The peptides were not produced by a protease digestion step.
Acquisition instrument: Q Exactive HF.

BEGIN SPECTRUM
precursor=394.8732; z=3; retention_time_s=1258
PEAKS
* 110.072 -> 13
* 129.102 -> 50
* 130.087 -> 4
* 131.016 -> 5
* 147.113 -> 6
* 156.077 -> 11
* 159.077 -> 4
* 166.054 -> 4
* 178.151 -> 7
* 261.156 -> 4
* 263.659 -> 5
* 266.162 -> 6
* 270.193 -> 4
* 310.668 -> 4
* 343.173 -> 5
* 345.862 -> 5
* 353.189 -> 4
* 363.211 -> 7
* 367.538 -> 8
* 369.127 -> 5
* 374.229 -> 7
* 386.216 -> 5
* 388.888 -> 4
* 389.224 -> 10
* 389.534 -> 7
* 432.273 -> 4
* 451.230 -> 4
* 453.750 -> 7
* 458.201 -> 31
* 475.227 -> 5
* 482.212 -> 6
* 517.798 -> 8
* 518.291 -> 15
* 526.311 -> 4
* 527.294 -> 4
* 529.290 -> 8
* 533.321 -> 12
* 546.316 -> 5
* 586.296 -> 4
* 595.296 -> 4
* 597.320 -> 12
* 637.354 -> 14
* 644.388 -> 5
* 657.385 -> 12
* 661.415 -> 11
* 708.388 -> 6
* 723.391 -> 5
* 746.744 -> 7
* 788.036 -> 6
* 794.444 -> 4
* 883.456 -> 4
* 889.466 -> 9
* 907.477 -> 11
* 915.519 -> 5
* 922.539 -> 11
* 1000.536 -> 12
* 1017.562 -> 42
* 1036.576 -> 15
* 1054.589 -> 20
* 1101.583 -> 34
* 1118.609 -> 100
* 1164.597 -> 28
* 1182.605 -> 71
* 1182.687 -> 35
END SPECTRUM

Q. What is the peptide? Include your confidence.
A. GERDKFRKM(ox) - 99%

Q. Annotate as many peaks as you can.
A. precursor = 1182.605 | b8 = 1017.562 | b4 = 458.201 | y4 = 597.320 | b8-NH3 = 1000.536 | y4-CH4SO = 533.321 | y5-CH4SO = 661.415 | b7 = 889.466 | y5^2+ = 363.211 | y5-NH3 = 708.388 | b3 = 343.173 | a2 = 159.077 | b5 = 586.296 | y1 = 166.054

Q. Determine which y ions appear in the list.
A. y1, y4 and y5.

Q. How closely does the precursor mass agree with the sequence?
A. The m/z calculates to 394.8731, so the error is +0.2 ppm.

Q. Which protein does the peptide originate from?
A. Lamin-B2 (LMNB2, Q03252), residues 344 to 352.

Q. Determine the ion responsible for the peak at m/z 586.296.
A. mz=586.296; ion=b5; description=the first 5 residues (GERDK), charge 1+